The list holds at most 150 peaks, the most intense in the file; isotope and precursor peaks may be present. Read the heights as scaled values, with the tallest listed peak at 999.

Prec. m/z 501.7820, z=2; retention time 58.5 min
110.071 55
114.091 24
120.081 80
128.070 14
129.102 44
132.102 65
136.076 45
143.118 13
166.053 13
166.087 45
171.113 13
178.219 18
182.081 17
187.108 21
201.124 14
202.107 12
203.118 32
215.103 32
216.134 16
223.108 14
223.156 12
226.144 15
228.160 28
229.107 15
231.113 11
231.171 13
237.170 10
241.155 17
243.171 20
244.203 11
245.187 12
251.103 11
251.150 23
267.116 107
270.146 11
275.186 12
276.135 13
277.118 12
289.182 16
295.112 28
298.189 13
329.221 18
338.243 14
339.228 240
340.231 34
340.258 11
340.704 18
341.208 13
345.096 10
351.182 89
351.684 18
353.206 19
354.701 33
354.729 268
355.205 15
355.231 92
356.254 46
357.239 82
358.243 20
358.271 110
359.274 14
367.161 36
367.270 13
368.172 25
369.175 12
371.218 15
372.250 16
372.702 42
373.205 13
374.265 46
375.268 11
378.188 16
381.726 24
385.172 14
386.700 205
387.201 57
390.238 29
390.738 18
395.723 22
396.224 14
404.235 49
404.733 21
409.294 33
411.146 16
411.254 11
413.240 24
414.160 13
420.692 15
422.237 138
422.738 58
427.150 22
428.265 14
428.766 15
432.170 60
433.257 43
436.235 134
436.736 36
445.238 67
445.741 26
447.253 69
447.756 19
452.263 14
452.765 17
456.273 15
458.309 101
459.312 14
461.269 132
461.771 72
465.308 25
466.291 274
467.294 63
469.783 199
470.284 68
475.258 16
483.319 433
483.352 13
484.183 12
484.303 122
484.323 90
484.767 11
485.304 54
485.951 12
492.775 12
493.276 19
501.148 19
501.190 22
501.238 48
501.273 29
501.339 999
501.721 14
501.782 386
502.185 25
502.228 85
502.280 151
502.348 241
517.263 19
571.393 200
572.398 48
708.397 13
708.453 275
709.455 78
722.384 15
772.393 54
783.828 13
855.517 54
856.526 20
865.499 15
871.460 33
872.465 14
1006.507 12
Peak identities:
y1 +I	132.102
y2 +V	231.171
y4 +RA	458.309
y5 +I	571.393
y6 +H	708.453
y6²⁺	354.729
y7 +F	855.517
y7²⁺	428.265
b2 +M(ox)F	295.112
b3 +H	432.170
b5²⁺ +IR	351.182
b6 +A	772.393
b6²⁺	386.700
b7 +V	871.460
b7²⁺	436.235
y1-H2O	114.091
b2-CH4SO	231.113
b3-CH4SO	368.172
b3-H2O	414.160
b6-CH4SO	708.397
b6-NH3²⁺	378.188
a2	267.116
prec-CH4SO²⁺	469.783
prec-H2O²⁺	492.775
prec²⁺	501.782
imm(H)	110.071
imm(F)	120.081
b5²⁺ iso1	351.684
y6²⁺ iso1	355.231
b3-CH4SO iso1	369.175
b6²⁺ iso1	387.201
y7²⁺ iso1	428.766
b7²⁺ iso1	436.736
y4 iso1	459.312
prec-CH4SO²⁺ iso1	470.284
prec²⁺ iso1	502.280
y5 iso1	572.398
y6 iso1	709.455
y7 iso1	856.526
b7 iso1	872.465
Candidate peptides: {"M(ox)FHIRAVI": "very high, 99%"}
Modified residues: oxidation on M1 | Calculated mass: 1001.5481 Da | Species: Homo sapiens | Order not fixed by the main ion series: none

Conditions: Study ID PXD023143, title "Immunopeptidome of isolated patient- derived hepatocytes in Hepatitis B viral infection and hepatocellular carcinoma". Source species: Homo sapiens. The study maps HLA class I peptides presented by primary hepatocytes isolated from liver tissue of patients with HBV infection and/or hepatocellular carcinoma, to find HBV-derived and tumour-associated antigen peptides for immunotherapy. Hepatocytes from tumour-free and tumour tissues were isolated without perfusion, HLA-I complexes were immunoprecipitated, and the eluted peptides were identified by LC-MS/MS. Digestion protocol: none (no protease). Spectra were recorded on Orbitrap Fusion Lumos using HCD fragmentation.